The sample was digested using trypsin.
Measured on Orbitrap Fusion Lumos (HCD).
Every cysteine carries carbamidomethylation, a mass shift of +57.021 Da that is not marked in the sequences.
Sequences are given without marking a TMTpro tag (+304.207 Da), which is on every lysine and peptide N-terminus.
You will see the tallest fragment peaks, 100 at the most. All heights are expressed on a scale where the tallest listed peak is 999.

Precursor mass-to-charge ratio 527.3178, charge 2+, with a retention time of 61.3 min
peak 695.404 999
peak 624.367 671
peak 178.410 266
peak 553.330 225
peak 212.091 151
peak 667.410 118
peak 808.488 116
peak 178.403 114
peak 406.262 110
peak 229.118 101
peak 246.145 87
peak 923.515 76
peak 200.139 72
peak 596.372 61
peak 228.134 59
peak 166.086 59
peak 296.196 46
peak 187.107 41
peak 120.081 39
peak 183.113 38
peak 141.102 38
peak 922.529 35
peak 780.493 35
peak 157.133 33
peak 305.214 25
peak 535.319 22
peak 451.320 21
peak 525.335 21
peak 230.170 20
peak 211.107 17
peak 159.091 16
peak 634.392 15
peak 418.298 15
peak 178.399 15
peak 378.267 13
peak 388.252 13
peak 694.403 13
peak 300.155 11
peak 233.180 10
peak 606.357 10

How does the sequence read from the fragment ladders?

The precursor at m/z 527.3178, charge 2+, has a neutral mass of 1052.621 Da.

b series, read from the N-terminus, beginning at a proton (1.007):
b1 406.262: +405.255 = T with the terminal +304.21
b2 553.330: +147.068 = F
b3 624.367: +71.037 = A
b4 695.404: +71.037 = A
b5 808.488: +113.084 = L/I
b6 922.529: +114.041 = N
Subtract the last b ion from the whole peptide (MH+, less water): 113.09 = L/I

With a calculated mass of 1052.619 Da, TFAALNI is the matched peptide. The steps do not tell L from I, so the letters chosen there are not shown by the ladders.

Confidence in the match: 0.99
Peak annotations:
* 246.145 = y(2)
* 406.262 = b(1)
* 553.330 = b(2)
* 624.367 = b(3)
* 695.404 = b(4)
* 808.488 = b(5)
* 922.529 = b(6)
* 228.134 = y(2)-H2O
* 229.118 = y(2)-NH3
* 535.319 = b(2)-H2O
* 606.357 = b(3)-H2O
* 378.267 = a(1)
* 525.335 = a(2)
* 596.372 = a(3)
* 667.410 = a(4)
* 780.493 = a(5)
* 120.081 = imm(F)
* 305.214 = whole tag